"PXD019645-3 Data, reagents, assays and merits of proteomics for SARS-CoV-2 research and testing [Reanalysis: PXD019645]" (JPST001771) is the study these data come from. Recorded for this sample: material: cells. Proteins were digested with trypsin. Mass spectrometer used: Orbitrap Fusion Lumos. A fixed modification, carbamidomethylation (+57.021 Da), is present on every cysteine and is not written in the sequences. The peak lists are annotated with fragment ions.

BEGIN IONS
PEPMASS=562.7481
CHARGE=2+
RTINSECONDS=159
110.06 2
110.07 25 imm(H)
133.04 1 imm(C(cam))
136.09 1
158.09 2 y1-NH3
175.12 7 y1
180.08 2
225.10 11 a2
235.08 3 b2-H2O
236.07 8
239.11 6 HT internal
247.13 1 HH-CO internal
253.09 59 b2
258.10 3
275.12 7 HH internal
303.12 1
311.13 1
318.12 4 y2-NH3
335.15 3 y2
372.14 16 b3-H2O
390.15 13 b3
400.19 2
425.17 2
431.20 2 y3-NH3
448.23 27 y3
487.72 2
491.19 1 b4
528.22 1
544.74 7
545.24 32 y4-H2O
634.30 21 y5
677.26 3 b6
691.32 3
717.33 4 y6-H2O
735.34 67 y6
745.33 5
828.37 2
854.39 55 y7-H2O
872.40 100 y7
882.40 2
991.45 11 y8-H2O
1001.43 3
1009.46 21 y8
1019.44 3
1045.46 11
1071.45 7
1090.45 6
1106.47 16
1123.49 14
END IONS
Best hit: DHHTADLCR
Estimated confidence: almost certain
Modified residues: only the fixed ones
Molecular formula: C44H69N17O16S
Explained intensity: 83%
Precursor neutral mass: 1123.482 Da
Stretches of unproven order: A5-D6